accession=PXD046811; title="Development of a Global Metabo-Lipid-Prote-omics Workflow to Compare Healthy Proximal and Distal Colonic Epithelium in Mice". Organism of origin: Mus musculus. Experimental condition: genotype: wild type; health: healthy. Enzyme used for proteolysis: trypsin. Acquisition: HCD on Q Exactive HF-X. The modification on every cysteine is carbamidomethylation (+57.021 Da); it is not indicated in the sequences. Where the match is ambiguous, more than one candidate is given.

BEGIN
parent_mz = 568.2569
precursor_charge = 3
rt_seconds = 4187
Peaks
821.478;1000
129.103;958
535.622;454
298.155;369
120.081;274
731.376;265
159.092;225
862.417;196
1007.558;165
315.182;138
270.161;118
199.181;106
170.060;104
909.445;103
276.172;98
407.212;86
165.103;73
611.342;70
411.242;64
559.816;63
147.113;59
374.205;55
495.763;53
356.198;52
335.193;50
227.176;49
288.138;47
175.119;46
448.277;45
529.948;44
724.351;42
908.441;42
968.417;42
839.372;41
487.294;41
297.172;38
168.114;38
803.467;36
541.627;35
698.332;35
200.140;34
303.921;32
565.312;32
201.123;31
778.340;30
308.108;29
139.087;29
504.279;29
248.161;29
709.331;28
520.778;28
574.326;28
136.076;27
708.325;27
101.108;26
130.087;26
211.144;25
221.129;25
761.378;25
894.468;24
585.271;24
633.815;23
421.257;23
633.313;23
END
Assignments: 175.12 -> y1; 421.26 -> y3; 724.35 -> y6; 839.37 -> y7; 968.42 -> y8; 633.82 -> y11++; 698.33 -> y12++; 778.34 -> y13++; 308.11 -> b2; 101.11 -> imm. K; 120.08 -> imm. F
Best match: FCEVAKEN(deam)GMDVFR, probability 85% or something unlisted, probability 15%
Chemical formula: C73H111N19O24S2 | Precursor error: -0.1 ppm | Cleavages seen: 8 of 13 | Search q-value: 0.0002 | Measured neutral mass: 1701.749 Da